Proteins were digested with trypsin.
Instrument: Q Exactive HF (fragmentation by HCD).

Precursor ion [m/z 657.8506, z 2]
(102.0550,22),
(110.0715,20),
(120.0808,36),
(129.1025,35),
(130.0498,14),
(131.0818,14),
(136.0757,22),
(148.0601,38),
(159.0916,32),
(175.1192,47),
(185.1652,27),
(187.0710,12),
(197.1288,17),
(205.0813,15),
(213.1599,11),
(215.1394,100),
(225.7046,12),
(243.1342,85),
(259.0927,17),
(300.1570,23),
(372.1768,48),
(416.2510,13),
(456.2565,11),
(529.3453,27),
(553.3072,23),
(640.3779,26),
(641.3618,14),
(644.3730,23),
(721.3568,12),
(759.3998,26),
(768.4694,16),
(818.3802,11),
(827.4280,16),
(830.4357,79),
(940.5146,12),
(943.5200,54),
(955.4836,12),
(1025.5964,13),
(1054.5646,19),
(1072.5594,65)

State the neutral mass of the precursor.
Applying (m/z − 1.00728) × 2 yields 1313.687 Da.

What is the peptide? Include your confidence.
IEEIADRLLGGE
Assignment confidence: 0.99
Next best: -

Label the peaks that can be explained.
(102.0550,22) imm E,
(110.0715,20) ?,
(120.0808,36) ?,
(129.1025,35) ?,
(130.0498,14) y1-H2O,
(131.0818,14) ?,
(136.0757,22) ?,
(148.0601,38) y1,
(159.0916,32) ?,
(175.1192,47) ?,
(185.1652,27) ?,
(187.0710,12) y2-H2O,
(197.1288,17) ?,
(205.0813,15) y2,
(213.1599,11) ?,
(215.1394,100) a2,
(225.7046,12) ?,
(243.1342,85) b2,
(259.0927,17) int EE,
(300.1570,23) int IAD,
(372.1768,48) b3,
(416.2510,13) ?,
(456.2565,11) int IADR,
(529.3453,27) ?,
(553.3072,23) ?,
(640.3779,26) ?,
(641.3618,14) ?,
(644.3730,23) y6,
(721.3568,12) ?,
(759.3998,26) y7,
(768.4694,16) ?,
(818.3802,11) ?,
(827.4280,16) b7,
(830.4357,79) y8,
(940.5146,12) b8,
(943.5200,54) y9,
(955.4836,12) ?,
(1025.5964,13) ?,
(1054.5646,19) y10-H2O,
(1072.5594,65) y10

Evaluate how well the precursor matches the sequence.
Against the calculated m/z of 657.8486, the error is +3.0 ppm.

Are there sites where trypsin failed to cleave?
The peptide has 1, after R7.